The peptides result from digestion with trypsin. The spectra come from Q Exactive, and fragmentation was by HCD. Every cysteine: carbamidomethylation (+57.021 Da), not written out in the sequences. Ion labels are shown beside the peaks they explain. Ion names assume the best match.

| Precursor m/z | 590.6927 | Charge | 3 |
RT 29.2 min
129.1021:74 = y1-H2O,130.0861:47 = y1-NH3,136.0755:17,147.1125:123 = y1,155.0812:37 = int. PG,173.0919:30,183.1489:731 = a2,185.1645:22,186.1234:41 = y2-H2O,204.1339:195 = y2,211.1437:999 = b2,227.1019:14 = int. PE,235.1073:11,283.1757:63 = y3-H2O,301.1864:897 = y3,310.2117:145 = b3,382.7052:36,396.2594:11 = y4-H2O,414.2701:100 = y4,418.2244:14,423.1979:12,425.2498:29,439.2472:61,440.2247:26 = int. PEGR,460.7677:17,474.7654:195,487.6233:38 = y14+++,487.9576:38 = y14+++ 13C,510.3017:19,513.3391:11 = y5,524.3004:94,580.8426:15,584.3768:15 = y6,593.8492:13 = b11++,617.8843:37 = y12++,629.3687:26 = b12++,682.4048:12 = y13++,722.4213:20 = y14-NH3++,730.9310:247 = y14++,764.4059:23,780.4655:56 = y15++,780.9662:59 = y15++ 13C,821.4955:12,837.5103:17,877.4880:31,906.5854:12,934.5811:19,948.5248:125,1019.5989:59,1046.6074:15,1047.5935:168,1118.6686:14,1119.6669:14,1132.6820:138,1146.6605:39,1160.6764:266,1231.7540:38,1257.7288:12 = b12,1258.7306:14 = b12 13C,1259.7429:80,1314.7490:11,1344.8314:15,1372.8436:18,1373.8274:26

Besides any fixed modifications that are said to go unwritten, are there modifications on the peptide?
The answer is no.

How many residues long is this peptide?
17 amino acid residues.

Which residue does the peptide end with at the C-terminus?
Lysine (K)

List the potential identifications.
{"PLVPEGRPNLLAVLPGK": "secure"}